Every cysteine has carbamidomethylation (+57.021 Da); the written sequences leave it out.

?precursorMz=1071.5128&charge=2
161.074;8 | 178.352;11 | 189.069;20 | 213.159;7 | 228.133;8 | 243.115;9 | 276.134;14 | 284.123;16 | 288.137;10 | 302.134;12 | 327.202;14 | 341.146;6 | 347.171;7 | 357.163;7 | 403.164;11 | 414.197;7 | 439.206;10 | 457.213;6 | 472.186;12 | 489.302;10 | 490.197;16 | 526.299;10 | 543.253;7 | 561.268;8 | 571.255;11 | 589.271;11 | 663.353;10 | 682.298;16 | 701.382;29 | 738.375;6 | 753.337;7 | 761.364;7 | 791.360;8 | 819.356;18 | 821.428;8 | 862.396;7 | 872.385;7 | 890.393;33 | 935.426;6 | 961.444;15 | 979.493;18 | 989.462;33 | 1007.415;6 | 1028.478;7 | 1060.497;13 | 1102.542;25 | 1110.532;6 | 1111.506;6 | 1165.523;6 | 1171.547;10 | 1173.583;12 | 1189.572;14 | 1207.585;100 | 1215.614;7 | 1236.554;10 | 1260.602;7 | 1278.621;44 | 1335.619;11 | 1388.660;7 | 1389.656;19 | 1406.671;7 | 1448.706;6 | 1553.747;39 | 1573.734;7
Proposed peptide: GMVDSVFQAPMGTGTHHAVLS (near certain)
Modified residues: none; Molecular formula: C92H144N26O29S2; Calculated mass: 2141.0034 Da; Error: +3.6 ppm; Intensity explained: 51%; Cleavages seen: 13 of 20; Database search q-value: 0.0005; Stretches of unproven order: G1-M2, G12-T13, G14-T15, H17-S21
Fragment matches: [(161.074, "a2"), (189.069, "b2"), (213.159, "int VL"), (276.134, "int FQ"), (284.123, "int VDS-H2O"), (288.137, "b3"), (302.134, "int VDS"), (347.171, "int FQA"), (403.164, "b4"), (472.186, "b5-H2O"), (490.197, "b5"), (526.299, "y5"), (571.255, "b6-H2O"), (663.353, "y6"), (821.428, "y8"), (935.426, "b9"), (979.493, "y10"), (1110.532, "y11"), (1189.572, "y12-H2O"), (1207.585, "y12"), (1260.602, "y13-H2O"), (1278.621, "y13"), (1388.660, "y14-H2O"), (1389.656, "y14-NH3"), (1406.671, "y14"), (1553.747, "y15")]

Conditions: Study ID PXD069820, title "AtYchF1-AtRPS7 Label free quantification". The biological material was derived from Arabidopsis thaliana. The sample: material: whole seedlings; time: 11 days old. Proteins were subjected to digestion with trypsin. Spectra from Orbitrap Fusion Lumos, fragmentation method HCD.